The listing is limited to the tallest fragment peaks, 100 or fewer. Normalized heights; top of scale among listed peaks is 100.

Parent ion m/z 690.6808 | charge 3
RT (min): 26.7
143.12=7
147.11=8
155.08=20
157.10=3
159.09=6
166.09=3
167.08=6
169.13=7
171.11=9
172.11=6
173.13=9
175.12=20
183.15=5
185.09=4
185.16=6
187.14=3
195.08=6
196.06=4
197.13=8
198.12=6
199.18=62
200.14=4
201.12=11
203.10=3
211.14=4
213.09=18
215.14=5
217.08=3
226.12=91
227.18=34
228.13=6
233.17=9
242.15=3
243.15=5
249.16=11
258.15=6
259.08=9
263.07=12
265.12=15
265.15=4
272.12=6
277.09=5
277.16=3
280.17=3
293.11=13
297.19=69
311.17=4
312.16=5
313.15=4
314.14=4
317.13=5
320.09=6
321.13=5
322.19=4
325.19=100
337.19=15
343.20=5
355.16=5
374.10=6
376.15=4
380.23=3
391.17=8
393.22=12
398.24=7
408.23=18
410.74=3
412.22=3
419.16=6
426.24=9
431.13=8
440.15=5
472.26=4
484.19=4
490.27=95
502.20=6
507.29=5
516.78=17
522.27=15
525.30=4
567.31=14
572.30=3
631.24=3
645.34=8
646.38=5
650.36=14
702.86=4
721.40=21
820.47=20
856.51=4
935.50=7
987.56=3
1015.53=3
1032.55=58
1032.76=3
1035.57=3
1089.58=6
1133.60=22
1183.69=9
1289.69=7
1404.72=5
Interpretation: ILYEM(ox)DGVTPDVAKEAFR, almost certain
Chemical formula: C92H144N22O30S; Precursor mass error: +3.2 ppm; Explained intensity: 33%; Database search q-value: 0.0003; Protein: Large ribosomal subunit protein uL16 (rplP, A0A0K2G9J2); Position in protein: 102-119; Stretches of unproven order: Y3-M5, G7-V8
Marked peaks:
y1 175.12
a2 199.18
b2 227.18
internal GVT 258.15
internal DGV 272.12
internal PDV 312.16
internal TPD 314.14
internal M(ox)DG 320.09
y2 322.19
y3 393.22
y7++ 410.74
internal M(ox)DGV 419.16
internal YEM(ox) 440.15
y9++ 516.78
y4 522.27
y10++ 567.31
y12++ 645.34
y5 650.36
y13++ 702.86
y6 721.40
y7 820.47
y8 935.50
y9-NH3 1015.53
y9 1032.55
y10 1133.60
y12 1289.69
y13 1404.72

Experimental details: The sample under study is from Nitrospira moscoviensis. Sample conditions: strain: M-1; genome: NZ_CP011801.1; material: cells; medium: NOB mineral salts medium with nitrite; setting: membrane bioreactor, steady state; extract: membrane protein fraction (DDM solubilised). Cleavage enzyme: trypsin. MS instrument: Q Exactive.